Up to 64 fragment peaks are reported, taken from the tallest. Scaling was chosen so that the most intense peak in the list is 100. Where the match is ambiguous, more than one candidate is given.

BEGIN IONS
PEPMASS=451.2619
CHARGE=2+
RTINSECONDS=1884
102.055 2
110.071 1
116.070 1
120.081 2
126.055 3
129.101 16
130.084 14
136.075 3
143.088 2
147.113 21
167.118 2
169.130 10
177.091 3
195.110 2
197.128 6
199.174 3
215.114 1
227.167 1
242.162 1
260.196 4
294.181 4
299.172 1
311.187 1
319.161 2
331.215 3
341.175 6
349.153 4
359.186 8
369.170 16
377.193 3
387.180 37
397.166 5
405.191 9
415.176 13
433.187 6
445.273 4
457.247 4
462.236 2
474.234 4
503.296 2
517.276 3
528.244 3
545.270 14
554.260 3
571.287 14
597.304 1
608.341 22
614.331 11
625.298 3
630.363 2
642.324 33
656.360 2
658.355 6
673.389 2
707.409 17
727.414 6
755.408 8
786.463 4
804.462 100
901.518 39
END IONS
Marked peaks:
147.113 y(1)
260.196 y(2)
445.273 y(4)
608.341 y(5)
707.409 y(6)
804.462 y(7)
195.110 b(2)
294.181 b(3)
457.247 b(4)
571.287 b(5)
642.324 b(6)
755.408 b(7)
129.101 y(1)-H2O
130.084 y(1)-NH3
554.260 b(5)-NH3
625.298 b(6)-NH3
167.118 a(2)
614.331 a(6)
727.414 a(7)
901.518 precursor
197.128 int PV
299.172 int NAI
349.153 int YNA
462.236 int YNAI
474.234 int PVYN
545.270 int PVYNA
658.355 int PVYNAI
136.075 imm(Y)
Peptide: PPVYNAIK
How sure: very high, 99%
Share of listed intensity explained: 70%
Backbone bonds with an ion: 7 of 7
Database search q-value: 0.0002
Residues the ladder does not order: none

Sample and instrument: Proteins were subjected to digestion with trypsin.